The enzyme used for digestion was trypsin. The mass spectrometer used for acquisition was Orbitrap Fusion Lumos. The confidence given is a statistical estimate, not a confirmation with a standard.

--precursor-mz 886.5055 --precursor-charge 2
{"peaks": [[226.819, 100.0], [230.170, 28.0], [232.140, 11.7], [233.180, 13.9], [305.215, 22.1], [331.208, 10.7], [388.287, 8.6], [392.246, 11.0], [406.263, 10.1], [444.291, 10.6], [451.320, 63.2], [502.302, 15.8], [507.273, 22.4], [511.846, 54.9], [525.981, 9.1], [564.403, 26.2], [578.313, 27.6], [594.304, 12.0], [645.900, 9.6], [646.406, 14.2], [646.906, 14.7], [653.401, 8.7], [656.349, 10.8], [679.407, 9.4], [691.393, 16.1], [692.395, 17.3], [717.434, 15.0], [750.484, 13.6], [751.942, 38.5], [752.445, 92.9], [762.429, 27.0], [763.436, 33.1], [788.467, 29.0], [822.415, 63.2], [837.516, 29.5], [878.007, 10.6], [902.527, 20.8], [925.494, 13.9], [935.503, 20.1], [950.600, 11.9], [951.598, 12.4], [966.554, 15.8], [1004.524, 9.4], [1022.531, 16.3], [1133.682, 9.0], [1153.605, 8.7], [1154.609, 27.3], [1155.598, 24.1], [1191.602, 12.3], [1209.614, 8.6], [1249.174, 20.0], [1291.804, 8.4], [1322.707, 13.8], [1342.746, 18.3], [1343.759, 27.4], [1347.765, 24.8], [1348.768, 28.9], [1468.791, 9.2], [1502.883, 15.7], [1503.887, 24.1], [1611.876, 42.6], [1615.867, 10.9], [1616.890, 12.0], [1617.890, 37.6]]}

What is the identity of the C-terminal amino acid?
K, that is, lysine.

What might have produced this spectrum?
(+304.21)-SDSLDISWLK(+304.21), probability 99%

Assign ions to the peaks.
305.215: tag ion
392.246: b1
451.320: y1
507.273: b2
564.403: y2
594.304: b3
750.484: y3
822.415: b5
837.516: y4
935.503: b6
950.600: y5
951.598: y5 M+1
1004.524: b7-18
1022.531: b7

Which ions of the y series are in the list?
y1, y2, y3, y4 and y5.

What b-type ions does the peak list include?
b1, b2, b3, b5, b6 and b7.

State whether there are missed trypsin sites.
No missed sites.